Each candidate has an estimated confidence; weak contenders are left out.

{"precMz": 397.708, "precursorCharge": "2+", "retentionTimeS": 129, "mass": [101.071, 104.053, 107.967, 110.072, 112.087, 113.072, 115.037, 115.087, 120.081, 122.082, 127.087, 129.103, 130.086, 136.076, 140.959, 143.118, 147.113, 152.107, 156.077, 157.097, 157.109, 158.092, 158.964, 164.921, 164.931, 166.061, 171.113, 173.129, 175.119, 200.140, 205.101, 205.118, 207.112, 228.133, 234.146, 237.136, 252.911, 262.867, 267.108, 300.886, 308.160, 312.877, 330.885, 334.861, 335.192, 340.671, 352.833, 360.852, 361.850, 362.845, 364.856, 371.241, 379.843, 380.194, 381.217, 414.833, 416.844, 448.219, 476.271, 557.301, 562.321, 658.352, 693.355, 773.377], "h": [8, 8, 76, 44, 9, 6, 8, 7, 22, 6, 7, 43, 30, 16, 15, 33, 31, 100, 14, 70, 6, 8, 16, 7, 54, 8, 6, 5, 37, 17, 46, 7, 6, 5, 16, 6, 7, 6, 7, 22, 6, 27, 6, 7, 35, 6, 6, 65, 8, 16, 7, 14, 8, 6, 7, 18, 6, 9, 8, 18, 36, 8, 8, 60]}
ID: TMNITSK (prob. 98%)
PTMs: none
Chemical formula: C32H59N9O12S
Monoisotopic mass: 793.4004 Da
Share of listed intensity explained: 21%
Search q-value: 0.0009
Protein match: Ribosome-associated factor Y (yfiA, P0AD51)
Location: 2-8
Species: Escherichia coli
Neutral mass: 793.401 Da
Residues whose order the peaks leave open: N3-I4
Annotated peaks: 104.053 -> imm M; 129.103 -> y1-H2O; 130.086 -> y1-NH3; 147.113 -> y1; 205.101 -> a2; 234.146 -> y2; 335.192 -> y3; 562.321 -> y5; 693.355 -> y6

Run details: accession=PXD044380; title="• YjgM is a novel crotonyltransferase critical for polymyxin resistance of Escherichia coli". In terms of species, the sample is from Escherichia coli. Sample conditions: material: whole-cell protein; genotype: wild type; extract: crotonyl-lysine peptide enrichment. The enzyme used for digestion was trypsin. Recorded with HCD fragmentation (instrument: Q Exactive).